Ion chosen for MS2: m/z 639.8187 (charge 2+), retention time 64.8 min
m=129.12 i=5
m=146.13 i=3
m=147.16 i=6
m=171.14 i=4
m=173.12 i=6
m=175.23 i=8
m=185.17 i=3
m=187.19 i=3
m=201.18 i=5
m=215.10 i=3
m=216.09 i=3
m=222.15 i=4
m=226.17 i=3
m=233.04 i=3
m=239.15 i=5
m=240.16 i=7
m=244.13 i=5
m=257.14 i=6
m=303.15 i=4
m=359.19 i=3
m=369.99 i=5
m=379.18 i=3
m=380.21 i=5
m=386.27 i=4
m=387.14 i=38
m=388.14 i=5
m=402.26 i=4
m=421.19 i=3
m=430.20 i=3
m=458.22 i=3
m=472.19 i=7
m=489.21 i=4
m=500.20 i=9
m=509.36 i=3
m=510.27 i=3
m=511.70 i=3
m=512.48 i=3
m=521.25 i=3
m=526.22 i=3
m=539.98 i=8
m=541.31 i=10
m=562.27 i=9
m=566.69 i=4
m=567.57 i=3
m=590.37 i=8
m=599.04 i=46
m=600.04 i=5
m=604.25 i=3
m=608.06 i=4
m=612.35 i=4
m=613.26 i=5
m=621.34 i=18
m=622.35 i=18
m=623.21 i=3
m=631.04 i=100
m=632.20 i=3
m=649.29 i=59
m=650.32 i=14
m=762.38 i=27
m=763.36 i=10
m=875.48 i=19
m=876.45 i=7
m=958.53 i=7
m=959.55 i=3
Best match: QQM(ox)LISC(cam)VQR (prob. 99%)
Modifications: oxidation on M3 and carbamidomethylation on C7
Monoisotopic mass: 1277.6220 Da
Error: +0.6 ppm
Matched intensity: 59%
Bond coverage: 8 of 9
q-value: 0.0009
Neutral mass: 1277.623 Da
Residues whose order the peaks leave open: none
Assigned peaks: 175.23 [y1] | 303.15 [y2] | 402.26 [y3] | 562.27 [y4] | 649.29 [y5] | 762.38 [y6] | 875.48 [y7] | 257.14 [b2] | 239.15 [b2-H2O] | 240.16 [b2-NH3] | 387.14 [b3-NH3] | 500.20 [b4-NH3] | 612.35 [b5-H2O] | 613.26 [b5-NH3] | 958.53 [b8-H2O] | 489.21 [a4] | 631.04 [prec-H2O(2+)] | 388.14 [b3-NH3 iso1] | 650.32 [y5 iso1] | 763.36 [y6 iso1] | 876.45 [y7 iso1]

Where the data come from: Cleavage enzyme: trypsin. The method of fragmentation was HCD. Expect fragment mass errors of up to 0.5 m/z.